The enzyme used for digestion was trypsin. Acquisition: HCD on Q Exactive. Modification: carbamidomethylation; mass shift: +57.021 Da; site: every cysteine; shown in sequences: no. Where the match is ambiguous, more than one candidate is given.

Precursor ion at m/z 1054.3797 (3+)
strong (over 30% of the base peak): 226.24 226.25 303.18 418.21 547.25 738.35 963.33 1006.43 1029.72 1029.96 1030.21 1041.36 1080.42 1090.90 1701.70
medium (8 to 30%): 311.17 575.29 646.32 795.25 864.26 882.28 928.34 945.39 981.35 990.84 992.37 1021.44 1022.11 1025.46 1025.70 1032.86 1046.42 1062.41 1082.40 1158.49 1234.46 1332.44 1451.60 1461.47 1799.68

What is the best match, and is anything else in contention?
#1 SSDESCESVVTTDSSEECEDS(ph)DVEDQR: 99%

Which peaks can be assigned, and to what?
303.18 y2, 418.21 y3, 547.25 y4, 646.32 y5, 795.25 b7, 864.26 b8-H2O, 882.28 b8, 928.34 y7, 945.39 y8-H3PO4, 963.33 b9-H2O, 981.35 b9, 990.84 y16++, 992.37 y17-H3PO4++, 1041.36 y17++, 1062.41 b10-H2O, 1080.42 b10, 1090.90 y18++, 1234.46 y10-H3PO4, 1332.44 y10, 1461.47 y11